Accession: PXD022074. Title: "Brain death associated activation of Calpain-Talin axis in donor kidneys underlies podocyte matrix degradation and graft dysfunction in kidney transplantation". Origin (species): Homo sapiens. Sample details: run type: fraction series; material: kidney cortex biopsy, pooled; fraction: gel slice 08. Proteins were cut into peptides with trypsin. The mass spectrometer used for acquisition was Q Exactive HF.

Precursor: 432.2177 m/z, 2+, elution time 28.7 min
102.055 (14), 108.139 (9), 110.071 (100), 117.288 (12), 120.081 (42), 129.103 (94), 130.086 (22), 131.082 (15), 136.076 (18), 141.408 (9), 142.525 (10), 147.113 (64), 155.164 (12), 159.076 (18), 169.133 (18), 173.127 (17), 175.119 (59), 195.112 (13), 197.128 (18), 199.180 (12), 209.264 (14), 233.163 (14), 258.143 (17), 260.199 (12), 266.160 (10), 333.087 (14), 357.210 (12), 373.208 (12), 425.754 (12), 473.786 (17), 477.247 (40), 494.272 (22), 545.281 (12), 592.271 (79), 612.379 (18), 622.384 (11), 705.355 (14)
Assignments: y(1)-H2O 129.103, y(5) 592.271, y(1) 147.113, y(4) 477.247, y(1)-NH3 130.086, b(2) 159.076, a(2) 131.082, internal-DGC(+57.02) 333.087, y(6) 705.355, y(2) 260.199
Call: ASIDGC(+57.02)IK
ID confidence: confident, 99%
Mods: carbamidomethylation on C6; Explained intensity: 41%; Backbone bonds with an ion: 5 of 7; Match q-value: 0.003; Source protein: Schlafen family member 5 (SLFN5, Q08AF3); Taxon: Homo sapiens; Residues the ladder does not order: A1-S2, G5-C6